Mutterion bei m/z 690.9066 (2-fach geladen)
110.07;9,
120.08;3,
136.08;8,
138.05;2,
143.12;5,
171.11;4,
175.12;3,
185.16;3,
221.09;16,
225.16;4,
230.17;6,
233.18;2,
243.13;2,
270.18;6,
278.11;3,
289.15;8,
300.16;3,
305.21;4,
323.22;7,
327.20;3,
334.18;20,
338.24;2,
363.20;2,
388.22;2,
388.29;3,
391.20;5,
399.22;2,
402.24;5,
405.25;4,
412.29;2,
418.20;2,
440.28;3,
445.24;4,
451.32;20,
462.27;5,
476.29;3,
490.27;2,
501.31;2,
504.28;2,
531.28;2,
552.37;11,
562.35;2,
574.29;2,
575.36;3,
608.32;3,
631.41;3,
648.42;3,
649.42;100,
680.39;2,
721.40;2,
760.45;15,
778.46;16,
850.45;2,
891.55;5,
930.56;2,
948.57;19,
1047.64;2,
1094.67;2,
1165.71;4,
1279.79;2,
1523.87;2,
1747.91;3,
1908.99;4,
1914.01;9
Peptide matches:
  YGLVGLEPTK(tmtpro) | 0.99
Mods: a TMTpro tag on K10; Precursor mass error: +0.1 ppm; Matched intensity: 67%; Bond coverage: 8 of 9; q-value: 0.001; Protein: SPRY domain-containing protein 4 (Spryd4, Q4FZT8); Position in protein: 54-63
Assigned peaks:
110.07;9 (n/a),
120.08;3 (n/a),
136.08;8 (immonium Y),
138.05;2 (n/a),
143.12;5 (int(GL-CO)),
171.11;4 (int(GL)),
175.12;3 (n/a),
185.16;3 (n/a),
221.09;16 (b2),
225.16;4 (n/a),
230.17;6 (n/a),
233.18;2 (n/a),
243.13;2 (int(LE)),
270.18;6 (int(GLV)),
278.11;3 (n/a),
289.15;8 (n/a),
300.16;3 (int(GLE)),
305.21;4 (tag ion),
323.22;7 (n/a),
327.20;3 (int(GLVG)),
334.18;20 (b3),
338.24;2 (n/a),
363.20;2 (n/a),
388.22;2 (n/a),
388.29;3 (n/a),
391.20;5 (n/a),
399.22;2 (int(VGLE)),
402.24;5 (n/a),
405.25;4 (n/a),
412.29;2 (n/a),
418.20;2 (n/a),
440.28;3 (n/a),
445.24;4 (n/a),
451.32;20 (y1),
462.27;5 (a5),
476.29;3 (n/a),
490.27;2 (b5),
501.31;2 (n/a),
504.28;2 (n/a),
531.28;2 (n/a),
552.37;11 (y2),
562.35;2 (n/a),
574.29;2 (n/a),
575.36;3 (n/a),
608.32;3 (n/a),
631.41;3 (y3-H2O),
648.42;3 (n/a),
649.42;100 (y3),
680.39;2 (n/a),
721.40;2 (n/a),
760.45;15 (y4-H2O),
778.46;16 (y4),
850.45;2 (n/a),
891.55;5 (y5),
930.56;2 (y6-H2O),
948.57;19 (y6),
1047.64;2 (y7),
1094.67;2 (n/a),
1165.71;4 (n/a),
1279.79;2 (n/a),
1523.87;2 (n/a),
1747.91;3 (n/a),
1908.99;4 (n/a),
1914.01;9 (n/a)

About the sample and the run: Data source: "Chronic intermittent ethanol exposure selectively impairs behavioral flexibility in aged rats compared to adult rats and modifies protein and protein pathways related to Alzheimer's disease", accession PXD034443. Material from Rattus norvegicus was analysed. enzyme=trypsin. Acquisition instrument: Q Exactive HF.